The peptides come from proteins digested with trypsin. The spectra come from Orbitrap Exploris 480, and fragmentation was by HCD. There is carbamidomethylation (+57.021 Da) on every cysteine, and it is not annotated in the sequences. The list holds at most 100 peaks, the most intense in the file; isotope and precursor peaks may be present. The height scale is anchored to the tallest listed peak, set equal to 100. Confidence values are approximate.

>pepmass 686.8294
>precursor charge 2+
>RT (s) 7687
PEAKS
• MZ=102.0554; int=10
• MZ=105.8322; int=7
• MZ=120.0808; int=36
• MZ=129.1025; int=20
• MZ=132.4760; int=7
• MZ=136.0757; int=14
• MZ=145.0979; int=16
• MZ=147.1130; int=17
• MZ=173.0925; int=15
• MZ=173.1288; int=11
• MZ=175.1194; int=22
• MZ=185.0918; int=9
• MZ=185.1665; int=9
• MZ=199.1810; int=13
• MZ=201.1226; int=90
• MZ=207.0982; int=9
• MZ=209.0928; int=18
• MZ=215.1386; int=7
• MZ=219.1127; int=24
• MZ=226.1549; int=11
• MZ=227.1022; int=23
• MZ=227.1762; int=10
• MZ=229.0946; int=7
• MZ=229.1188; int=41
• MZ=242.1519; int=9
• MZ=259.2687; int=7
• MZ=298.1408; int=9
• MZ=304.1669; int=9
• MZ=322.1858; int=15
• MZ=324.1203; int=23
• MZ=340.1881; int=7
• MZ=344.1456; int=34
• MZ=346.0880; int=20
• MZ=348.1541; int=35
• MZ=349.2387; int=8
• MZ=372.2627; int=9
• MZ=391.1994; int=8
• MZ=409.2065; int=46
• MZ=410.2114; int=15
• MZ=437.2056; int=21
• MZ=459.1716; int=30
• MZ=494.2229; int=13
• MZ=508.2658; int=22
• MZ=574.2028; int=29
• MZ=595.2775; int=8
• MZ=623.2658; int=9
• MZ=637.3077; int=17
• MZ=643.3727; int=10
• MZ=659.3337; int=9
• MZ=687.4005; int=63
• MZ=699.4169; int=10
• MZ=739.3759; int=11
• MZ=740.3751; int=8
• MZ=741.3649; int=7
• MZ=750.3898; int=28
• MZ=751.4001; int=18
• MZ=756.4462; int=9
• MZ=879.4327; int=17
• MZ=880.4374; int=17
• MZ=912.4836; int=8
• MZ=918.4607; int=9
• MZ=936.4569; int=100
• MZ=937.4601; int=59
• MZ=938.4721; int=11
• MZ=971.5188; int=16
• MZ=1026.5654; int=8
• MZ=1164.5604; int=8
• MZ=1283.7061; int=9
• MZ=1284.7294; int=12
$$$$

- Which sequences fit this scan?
  (-17.03)-QPDIGELEWFR
Confidence: 0.99

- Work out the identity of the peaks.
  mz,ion
936.4569,y7
937.4601,y7 13C
409.2065,a4
120.0808,imm F
750.3898,y5
324.1203,b3
508.2658,y3
175.1194,y1
437.2056,b4
751.4001,y5 13C
209.0928,b2
637.3077,y4
879.4327,y6
880.4374,y6 13C
410.2114,a4 13C
322.1858,y2
494.2229,b5
102.0554,imm E
623.2658,b6
1164.5604,y9

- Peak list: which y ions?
  y1, y2, y3, y4, y5, y6, y7 and y9.

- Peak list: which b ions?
  b2, b3, b4, b5 and b6.

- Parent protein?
  Glycine degradation aminomethyltransferase (pRL110541, Q1M5J5, Rhizobium johnstonii), residues 575 to 585 (shared; other genes: 1).